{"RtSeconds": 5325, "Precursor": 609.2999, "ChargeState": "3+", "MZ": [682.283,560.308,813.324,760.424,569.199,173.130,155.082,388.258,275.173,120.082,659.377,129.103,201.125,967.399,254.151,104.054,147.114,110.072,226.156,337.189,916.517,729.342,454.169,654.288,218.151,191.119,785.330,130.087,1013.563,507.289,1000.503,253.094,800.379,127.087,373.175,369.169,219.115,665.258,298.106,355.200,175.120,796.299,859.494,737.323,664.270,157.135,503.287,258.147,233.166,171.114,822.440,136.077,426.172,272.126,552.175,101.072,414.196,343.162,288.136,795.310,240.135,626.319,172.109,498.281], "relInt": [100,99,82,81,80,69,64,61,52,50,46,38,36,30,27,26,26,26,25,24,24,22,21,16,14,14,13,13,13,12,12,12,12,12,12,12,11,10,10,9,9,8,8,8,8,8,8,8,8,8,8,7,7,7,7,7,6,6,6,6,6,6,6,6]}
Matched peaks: 104.054 immonium M | 110.072 immonium H | 127.087 internal PG-CO | 129.103 y1-H2O | 130.087 y1-NH3 | 147.114 y1 | 155.082 internal PG | 171.114 internal IG | 201.125 y2-NH3 | 218.151 y2 | 253.094 internal HD | 254.151 internal PGV | 258.147 y3-NH3 | 272.126 internal VGD | 275.173 y3 | 343.162 internal GDIG | 355.200 internal PGVT | 373.175 internal TVGD | 388.258 y4 | 454.169 b4 | 498.281 y11-H2O^2 | 503.287 y5 | 507.289 y11^2 | 552.175 b5-NH3 | 560.308 y6 | 569.199 b5 | 654.288 a6 | 659.377 y7 | 664.270 b6-H2O | 665.258 b6-NH3 | 682.283 b6 | 760.424 y8 | 785.330 a7 | 795.310 b7-H2O | 796.299 b7-NH3 | 813.324 b7 | 859.494 y9 | 916.517 y10 | 967.399 b9 | 1013.563 y11
Peptide: DSNHDLMPGVTVGDIGAK
Certainty: confident, 99%
Alternatives: none
Modifications: none | Molecular formula: C76H124N22O28S | Monoisotopic mass: 1824.8676 Da | Mass error: +5.6 ppm | Matched intensity: 76% | Bonds covered: 14 of 17 | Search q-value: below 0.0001 | Precursor neutral mass: 1824.878 Da | Order taken from the database: D1-H4

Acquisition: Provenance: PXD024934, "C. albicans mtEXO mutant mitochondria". Source species: Candida albicans. The protease used was trypsin. Run on LTQ Orbitrap Elite, fragmented with HCD.